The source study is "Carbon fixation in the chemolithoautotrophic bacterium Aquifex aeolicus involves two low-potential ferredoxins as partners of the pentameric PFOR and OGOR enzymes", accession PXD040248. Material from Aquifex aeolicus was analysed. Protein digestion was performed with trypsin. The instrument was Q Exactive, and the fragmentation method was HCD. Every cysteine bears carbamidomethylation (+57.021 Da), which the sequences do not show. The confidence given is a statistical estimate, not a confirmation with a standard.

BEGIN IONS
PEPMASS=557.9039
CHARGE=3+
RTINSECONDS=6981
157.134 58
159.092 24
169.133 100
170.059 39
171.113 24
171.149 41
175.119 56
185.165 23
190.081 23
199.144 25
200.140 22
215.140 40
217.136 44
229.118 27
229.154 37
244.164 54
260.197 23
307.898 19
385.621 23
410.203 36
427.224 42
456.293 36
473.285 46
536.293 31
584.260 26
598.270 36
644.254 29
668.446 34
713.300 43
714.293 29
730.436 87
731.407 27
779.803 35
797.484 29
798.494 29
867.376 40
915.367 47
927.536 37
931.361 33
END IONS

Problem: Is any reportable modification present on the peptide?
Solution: Yes, list oxidation on M3.

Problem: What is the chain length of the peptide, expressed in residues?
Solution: Its length is 13 residues.

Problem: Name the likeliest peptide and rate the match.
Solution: LMM(ox)DHIAMDYMER
ID confidence: probable
Alternatives: none

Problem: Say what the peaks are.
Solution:
y1	175.119
y4	598.270
y5	713.300
y7	915.367
y11^2+	714.293
y12^2+	779.803
b5	644.254
a2	217.136

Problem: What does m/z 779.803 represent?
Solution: The identity of the m/z 779.803 peak is y12^2+: the last 12 residues (MMDHIAMDYMER), charge 2+.

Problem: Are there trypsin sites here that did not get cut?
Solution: No missed sites.

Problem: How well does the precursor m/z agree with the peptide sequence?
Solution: Computed m/z 557.9048, giving -1.6 ppm error.

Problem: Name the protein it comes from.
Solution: ADP-L-glycero-D-manno-heptose-6-epimerase (rfaD, O66675), residues 145 to 157.